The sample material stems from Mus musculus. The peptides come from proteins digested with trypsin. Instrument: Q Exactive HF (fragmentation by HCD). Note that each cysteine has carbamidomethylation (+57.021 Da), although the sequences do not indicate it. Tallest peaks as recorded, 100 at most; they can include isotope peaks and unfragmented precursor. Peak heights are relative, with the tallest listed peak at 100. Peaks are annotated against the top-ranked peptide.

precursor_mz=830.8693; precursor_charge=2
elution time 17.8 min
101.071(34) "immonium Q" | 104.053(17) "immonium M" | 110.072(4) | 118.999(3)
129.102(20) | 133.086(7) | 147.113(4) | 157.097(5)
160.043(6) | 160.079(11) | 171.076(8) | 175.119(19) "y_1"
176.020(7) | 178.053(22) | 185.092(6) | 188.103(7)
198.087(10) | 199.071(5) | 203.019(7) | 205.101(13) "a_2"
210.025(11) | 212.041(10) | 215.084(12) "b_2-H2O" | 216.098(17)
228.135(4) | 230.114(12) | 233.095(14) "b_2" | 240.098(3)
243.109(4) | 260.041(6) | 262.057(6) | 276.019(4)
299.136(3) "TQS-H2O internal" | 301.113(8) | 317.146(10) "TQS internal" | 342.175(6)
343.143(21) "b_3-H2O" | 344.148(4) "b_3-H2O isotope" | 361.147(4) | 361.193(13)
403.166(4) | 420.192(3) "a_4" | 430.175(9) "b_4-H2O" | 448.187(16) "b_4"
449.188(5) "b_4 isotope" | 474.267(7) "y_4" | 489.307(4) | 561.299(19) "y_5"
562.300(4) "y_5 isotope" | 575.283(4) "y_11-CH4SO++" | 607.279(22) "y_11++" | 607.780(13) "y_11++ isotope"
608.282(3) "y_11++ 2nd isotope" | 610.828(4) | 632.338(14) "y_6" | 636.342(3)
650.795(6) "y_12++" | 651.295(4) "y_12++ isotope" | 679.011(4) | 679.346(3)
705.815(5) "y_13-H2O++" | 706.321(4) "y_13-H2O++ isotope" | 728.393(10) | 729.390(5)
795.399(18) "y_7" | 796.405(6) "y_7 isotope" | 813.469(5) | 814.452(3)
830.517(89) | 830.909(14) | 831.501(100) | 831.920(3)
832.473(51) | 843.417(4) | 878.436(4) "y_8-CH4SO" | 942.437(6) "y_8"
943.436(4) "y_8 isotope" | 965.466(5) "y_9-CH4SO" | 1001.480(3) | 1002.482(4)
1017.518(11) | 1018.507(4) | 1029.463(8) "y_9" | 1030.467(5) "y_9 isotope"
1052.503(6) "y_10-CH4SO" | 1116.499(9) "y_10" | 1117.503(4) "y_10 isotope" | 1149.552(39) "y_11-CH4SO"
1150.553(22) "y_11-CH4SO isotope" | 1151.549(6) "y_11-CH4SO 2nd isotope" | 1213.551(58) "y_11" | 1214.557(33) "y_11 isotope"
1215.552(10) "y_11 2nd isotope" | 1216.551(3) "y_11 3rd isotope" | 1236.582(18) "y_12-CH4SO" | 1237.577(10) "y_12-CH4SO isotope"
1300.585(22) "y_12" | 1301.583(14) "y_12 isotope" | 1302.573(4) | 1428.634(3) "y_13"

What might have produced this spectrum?
MTQSPSSM[Oxidation]YASLGER
Est. probability: 99%